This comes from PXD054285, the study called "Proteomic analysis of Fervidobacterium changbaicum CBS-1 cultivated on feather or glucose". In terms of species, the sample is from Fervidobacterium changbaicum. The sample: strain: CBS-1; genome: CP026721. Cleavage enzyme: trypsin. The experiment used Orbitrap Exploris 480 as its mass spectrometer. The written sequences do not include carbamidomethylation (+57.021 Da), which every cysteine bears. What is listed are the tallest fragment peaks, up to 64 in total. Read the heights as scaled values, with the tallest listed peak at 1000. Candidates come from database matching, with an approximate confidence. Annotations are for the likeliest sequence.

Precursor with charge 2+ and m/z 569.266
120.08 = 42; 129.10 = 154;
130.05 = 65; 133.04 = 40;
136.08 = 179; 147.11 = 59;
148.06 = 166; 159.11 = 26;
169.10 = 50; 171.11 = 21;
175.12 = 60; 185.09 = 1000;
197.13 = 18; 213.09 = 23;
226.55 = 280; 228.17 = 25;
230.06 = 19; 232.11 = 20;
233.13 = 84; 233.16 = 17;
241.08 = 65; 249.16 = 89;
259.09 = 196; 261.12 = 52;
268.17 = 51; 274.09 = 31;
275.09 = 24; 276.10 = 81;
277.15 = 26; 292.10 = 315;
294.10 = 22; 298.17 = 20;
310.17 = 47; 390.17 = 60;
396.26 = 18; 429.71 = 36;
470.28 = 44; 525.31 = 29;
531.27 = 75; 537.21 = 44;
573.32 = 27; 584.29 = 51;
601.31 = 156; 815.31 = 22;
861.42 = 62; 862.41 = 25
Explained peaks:
y1-H2O 130.05
Imm-Y 136.08
y1 148.06
b2 228.17
y2-H2O 259.09
PYE internal 390.17
b4 470.28
y4 537.21
a5 573.32
b5-NH3 584.29
b5 601.31
b7 861.42
Sequence: KVQNMPYEE
Confidence: near certain, 99%
Mods: none; Theoretical neutral mass: 1136.5172 Da; Share of listed intensity explained: 27%; Bonds covered: 5 of 8; Source protein: Pyridoxal 5'-phosphate synthase subunit PdxS (pdxS, A0ABX5QT63); Residues: 172-180; Taxon: Fervidobacterium changbaicum; Neutral mass: 1136.517 Da; Peptide ends: one end was not made by the enzyme